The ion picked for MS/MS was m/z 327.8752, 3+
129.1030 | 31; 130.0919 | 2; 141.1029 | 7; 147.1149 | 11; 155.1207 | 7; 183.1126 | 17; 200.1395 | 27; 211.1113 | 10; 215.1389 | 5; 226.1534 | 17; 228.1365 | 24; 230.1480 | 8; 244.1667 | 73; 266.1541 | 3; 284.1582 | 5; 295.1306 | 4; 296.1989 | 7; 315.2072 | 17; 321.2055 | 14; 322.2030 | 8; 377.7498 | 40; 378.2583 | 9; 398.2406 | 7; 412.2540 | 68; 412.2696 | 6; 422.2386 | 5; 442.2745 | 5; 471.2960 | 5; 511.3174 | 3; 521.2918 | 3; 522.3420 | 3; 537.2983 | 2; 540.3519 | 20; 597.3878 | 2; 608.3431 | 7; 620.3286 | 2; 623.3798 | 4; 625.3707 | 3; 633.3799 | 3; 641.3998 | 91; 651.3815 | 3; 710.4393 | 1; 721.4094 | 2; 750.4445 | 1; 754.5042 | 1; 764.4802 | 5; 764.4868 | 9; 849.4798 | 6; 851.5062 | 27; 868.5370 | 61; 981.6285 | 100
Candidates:
1. LNITKPAPK (secure)
Elemental formula: C45H80N12O12; Share of listed intensity explained: 68%; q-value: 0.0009; Protein match: Solute carrier family 12 member 1 (Slc12a1, P55014); Location: 863-871; Species: Mus musculus; Precursor neutral mass: 980.604 Da
Identified fragments:
m/z 129.10: y1-H2O
m/z 147.11: y1
m/z 200.14: a2
m/z 211.11: b2-NH3
m/z 215.14: int(IT)
m/z 228.14: b2
m/z 244.17: y2
m/z 266.15: int(PAP)
m/z 315.21: y3
m/z 321.21: y6(2+)
m/z 322.20: parent-NH3(3+)
m/z 377.75: y7(2+)
m/z 398.24: int(TKPA)
m/z 412.25: y4
m/z 442.27: b4
m/z 540.35: y5
m/z 623.38: y6-H2O
m/z 641.40: y6
m/z 754.50: y7
m/z 851.51: y8-NH3
m/z 868.54: y8

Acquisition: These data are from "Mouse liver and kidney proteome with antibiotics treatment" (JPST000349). Sample: Mus musculus. Conditions of this sample: material: kidney. Cleaved with trypsin. For these measurements the instrument was TripleTOF 5600.